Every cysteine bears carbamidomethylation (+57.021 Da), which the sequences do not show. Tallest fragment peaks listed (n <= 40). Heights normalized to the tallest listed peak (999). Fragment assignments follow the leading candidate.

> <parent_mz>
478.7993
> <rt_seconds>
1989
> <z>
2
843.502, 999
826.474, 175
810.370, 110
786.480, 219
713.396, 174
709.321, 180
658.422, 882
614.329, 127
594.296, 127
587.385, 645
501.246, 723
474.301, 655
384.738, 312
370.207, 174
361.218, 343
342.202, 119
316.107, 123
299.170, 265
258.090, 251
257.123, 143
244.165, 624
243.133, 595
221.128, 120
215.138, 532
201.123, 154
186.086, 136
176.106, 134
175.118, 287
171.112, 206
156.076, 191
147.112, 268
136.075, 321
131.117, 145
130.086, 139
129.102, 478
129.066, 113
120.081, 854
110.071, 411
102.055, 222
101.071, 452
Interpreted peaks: y1 (175.118); y3 (361.218); y4 (474.301); y5 (587.385); y6 (658.422); y7 (786.480); y8 (843.502); b2 (171.112); b3 (299.170); b4 (370.207); y7-18^2 (384.738); y8-17 (826.474); int GQA (257.123); imm Q (101.071)
Candidate sequences:
* IGQAIISVR (prob. 99%)
Calculated mass: 955.5815 Da
Cleavages seen: 7 of 8
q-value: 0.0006
Source protein: 60S ribosomal protein L10-like (LOC116308881, A0A6P8J675)
Neutral mass: 955.584 Da

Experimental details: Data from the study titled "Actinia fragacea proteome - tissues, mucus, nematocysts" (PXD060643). The origin of the sample is Actinia fragacea. The sample: extract: SDT buffer protein extract, trypsin digest. The proteins had been digested by trypsin. Acquisition instrument: Q Exactive HF.